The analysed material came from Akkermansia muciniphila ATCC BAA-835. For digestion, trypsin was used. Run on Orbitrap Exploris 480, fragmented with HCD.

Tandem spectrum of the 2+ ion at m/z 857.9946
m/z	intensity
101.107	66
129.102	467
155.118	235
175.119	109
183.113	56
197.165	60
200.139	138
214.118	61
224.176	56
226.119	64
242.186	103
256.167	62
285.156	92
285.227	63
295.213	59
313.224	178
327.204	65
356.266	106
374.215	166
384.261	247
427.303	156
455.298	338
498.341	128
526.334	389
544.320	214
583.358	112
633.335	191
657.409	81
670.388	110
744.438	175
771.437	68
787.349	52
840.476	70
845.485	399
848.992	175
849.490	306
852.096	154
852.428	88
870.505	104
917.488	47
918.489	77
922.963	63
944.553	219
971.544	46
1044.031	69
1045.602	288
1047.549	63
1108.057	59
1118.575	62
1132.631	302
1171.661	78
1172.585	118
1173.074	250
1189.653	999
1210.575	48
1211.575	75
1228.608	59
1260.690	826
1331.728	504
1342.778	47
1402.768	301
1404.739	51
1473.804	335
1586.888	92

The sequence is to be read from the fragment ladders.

The precursor at m/z 857.9946 with charge 2+ has a neutral mass of 1713.975 Da.

With water plus a proton (19.018) as the starting point, the y ladder from the C-terminus reads:
y1 175.119: +156.101 = R
y3 374.215: +199.096 = maybe A + Q; order not shown
y5 544.320: +170.105 = maybe A + V, or G + L/I; order not shown
y6 657.409: +113.089 = L/I
y7 744.438: +87.029 = S
y8 845.485: +101.047 = T
y9 944.553: +99.068 = V
y10 1045.602: +101.049 = T
y11 1132.631: +87.029 = S
y12 1189.653: +57.022 = G
y13 1260.690: +71.037 = A
y14 1331.728: +71.038 = A
y15 1402.768: +71.040 = A
y16 1473.804: +71.036 = A
y17 1586.888: +113.084 = L/I
The gap from the last y ion to the whole peptide (MH+) is 128.09, which corresponds to K

b series, read from the N-terminus, beginning at a proton (1.007):
b2 242.186: +241.179 = maybe K + L/I; order not shown
b3 313.224: +71.038 = A
b4 384.261: +71.037 = A
b5 455.298: +71.037 = A
b6 526.334: +71.036 = A
b7 583.358: +57.024 = G
b8 670.388: +87.030 = S
b9 771.437: +101.049 = T
b10 870.505: +99.068 = V
b11 971.544: +101.039 = T
b13 1171.661: +200.117 = maybe L/I + S, or T + V; order not shown

Sequence with mass gaps: KLAAAAGSTVTSL[170.105][199.096]R. Mass does not tell L from I, so L stands for either.

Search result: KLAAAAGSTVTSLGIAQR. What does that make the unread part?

The gap of 170.105 is GI, calculated 170.106.
The gap of 199.096 is AQ, calculated 199.096.
Calculated mass 1713.974 Da; observed 1713.975 Da.

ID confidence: 0.99
Ion assignments: 101.107 = a1, 175.119 = y1, 214.118 = int AAA, 224.176 = b2-H2O, 242.186 = b2, 256.167 = int LAA, 285.156 = int AAAA, 285.227 = a3, 295.213 = b3-H2O, 313.224 = b3, 327.204 = int LAAA, 356.266 = a4, 374.215 = y3, 384.261 = b4, 427.303 = a5, 455.298 = b5, 498.341 = a6, 526.334 = b6, 544.320 = y5, 583.358 = b7, 657.409 = y6, 670.388 = b8, 744.438 = y7, 771.437 = b9, 845.485 = y8, 848.992 = p-H2O^2+, 849.490 = p-H2O^2+ 13C, 870.505 = b10, 944.553 = y9, 971.544 = b11, 1045.602 = y10, 1132.631 = y11, 1171.661 = b13, 1189.653 = y12, 1260.690 = y13, 1331.728 = y14, 1402.768 = y15, 1473.804 = y16, 1586.888 = y17